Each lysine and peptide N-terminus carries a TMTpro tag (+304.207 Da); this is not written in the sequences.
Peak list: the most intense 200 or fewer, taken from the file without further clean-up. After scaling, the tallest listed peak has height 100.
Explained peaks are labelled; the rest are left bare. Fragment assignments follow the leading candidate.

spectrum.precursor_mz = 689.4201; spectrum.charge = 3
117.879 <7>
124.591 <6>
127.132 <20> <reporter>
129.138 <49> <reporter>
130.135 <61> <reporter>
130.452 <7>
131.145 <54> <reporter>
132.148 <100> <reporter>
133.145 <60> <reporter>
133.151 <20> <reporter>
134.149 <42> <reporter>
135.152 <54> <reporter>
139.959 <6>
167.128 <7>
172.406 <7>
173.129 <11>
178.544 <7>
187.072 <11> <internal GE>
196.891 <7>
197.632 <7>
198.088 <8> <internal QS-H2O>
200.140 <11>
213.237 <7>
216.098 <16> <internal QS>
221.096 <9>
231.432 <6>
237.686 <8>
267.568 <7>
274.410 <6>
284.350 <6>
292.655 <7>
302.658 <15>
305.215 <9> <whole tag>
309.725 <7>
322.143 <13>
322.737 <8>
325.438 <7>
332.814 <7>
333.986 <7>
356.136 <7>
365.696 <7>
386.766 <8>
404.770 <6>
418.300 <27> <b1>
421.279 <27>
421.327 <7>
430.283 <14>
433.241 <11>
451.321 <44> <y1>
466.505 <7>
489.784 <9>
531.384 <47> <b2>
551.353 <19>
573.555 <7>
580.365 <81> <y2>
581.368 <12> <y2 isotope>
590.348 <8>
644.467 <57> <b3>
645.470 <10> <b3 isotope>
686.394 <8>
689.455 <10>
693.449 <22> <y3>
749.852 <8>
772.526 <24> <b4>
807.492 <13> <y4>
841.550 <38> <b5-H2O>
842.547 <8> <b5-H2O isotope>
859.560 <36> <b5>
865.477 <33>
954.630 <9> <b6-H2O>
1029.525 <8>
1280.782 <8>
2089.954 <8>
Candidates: {"LLLQSIGETNIEK": "confident"}
Chemical formula: C80[13C]14H162N18[15N]4O28; Monoisotopic mass: 2065.2280 Da; Backbone bonds with an ion: 9 of 12; Protein match: Zinc finger CCHC domain-containing protein 10 (Zcchc10, Q9CX48); Observed mass: 2065.238 Da

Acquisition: Source organism: Mus musculus. Sample conditions: material: whole brain. The proteins underwent trypsin digestion. Setup: Q Exactive HF-X, HCD.